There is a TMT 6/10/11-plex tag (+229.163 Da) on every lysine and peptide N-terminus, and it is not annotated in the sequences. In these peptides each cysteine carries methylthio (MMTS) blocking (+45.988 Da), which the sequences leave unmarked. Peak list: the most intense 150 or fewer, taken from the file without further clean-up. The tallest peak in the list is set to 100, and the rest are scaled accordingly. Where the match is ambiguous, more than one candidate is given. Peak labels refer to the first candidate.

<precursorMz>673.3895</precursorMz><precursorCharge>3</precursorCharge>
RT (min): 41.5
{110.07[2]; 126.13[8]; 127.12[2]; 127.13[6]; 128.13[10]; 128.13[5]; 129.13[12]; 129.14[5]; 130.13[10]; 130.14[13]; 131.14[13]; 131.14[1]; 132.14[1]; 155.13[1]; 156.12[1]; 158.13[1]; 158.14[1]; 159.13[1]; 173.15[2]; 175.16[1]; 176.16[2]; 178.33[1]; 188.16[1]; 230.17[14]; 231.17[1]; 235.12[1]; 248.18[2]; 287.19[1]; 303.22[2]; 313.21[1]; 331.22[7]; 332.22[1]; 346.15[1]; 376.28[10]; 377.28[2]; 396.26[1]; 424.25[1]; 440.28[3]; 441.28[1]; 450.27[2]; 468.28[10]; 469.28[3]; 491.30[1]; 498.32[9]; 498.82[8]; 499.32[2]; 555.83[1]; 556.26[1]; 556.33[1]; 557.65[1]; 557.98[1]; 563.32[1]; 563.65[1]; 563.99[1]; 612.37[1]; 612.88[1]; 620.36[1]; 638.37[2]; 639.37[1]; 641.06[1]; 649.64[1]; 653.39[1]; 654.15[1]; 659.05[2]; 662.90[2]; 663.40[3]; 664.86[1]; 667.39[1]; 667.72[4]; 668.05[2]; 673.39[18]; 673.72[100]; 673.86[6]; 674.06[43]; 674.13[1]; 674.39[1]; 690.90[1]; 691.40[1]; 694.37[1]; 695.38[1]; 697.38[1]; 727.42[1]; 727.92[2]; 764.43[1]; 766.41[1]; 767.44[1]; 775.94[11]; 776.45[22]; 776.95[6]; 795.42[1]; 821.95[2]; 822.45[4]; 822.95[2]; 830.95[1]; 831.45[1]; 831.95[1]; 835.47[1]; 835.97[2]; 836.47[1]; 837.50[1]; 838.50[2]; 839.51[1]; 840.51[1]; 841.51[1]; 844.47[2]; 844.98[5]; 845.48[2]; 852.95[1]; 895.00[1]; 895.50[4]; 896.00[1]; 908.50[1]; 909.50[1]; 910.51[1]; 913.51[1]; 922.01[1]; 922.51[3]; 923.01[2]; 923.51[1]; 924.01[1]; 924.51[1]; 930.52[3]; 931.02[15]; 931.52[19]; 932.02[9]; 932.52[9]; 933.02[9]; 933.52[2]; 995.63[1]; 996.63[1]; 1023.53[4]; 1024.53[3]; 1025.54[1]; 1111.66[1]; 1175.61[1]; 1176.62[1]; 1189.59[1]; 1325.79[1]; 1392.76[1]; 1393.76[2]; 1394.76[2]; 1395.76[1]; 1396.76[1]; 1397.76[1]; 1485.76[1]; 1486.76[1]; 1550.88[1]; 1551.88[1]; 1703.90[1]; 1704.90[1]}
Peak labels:
  376.28 y1
  491.30 y2
  638.37 y3
  995.63 y4
  498.32 y4²⁺
  555.83 y5²⁺
  612.37 y6²⁺
  662.90 y7²⁺
  727.42 y8²⁺
  1550.88 y9
  775.94 y9²⁺
  844.47 y10²⁺
  563.32 y10³⁺
  331.22 b1
  468.28 b2
  694.37 b4
  795.42 b5
  908.50 b6
  1023.53 b7
  690.90 b8²⁺
  764.43 b9²⁺
  821.95 b10²⁺
  620.36 y3-H2O
  767.44 y9-NH3²⁺
  835.47 y10-H2O²⁺
  450.27 b2-H2O
  303.22 a1
  440.28 a2
  667.39 precursor-H2O³⁺
  667.72 precursor-NH3³⁺
  673.39 precursor³⁺
  556.26 internal PETLD
  110.07 immonium H
  230.17 intact tag
  126.13 reporter ion
  127.12 reporter ion
  127.13 reporter ion
  128.13 reporter ion
  128.13 reporter ion
  129.13 reporter ion
  129.14 reporter ion
  130.13 reporter ion
  130.14 reporter ion
  131.14 reporter ion
  131.14 reporter ion
  132.14 reporter ion isotope
  231.17 intact tag isotope
  332.22 b1 isotope
  377.28 y1 isotope
  441.28 a2 isotope
  469.28 b2 isotope
  498.82 y4²⁺ isotope
  499.32 y4²⁺ 2nd isotope
  556.33 y5²⁺ isotope
  563.65 y10³⁺ isotope
  563.99 y10³⁺ 2nd isotope
  612.88 y6²⁺ isotope
  639.37 y3 isotope
  663.40 y7²⁺ isotope
  668.05 precursor-NH3³⁺ isotope
  691.40 b8²⁺ isotope
  695.38 b4 isotope
  822.45 b10²⁺ isotope
  822.95 b10²⁺ 2nd isotope
  909.50 b6 isotope
  910.51 b6 2nd isotope
  996.63 y4 isotope
  1024.53 b7 isotope
  1025.54 b7 2nd isotope
Candidate peptides: {"THPETLDKFDK": "almost certain"}
Modified residues: only the fixed ones
Theoretical neutral mass: 2017.1453 Da
Mass error: +0.7 ppm
Intensity explained: 43%
Protein match: Myoglobin (Mb, P04247)
Species: Mus musculus
Measured neutral mass: 2017.147 Da

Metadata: Taxonomy: Mus musculus. Sample details: strain: C57BL/6J; material: quadriceps muscle; extract: TiO2 phosphopeptide enrichment (acetyl-lysine flow-through); sex: male; mixed groups: young, aged, aged + Corylin, pooled reference. Proteins were proteolysed with trypsin. Analysis was carried out on Orbitrap Fusion Lumos.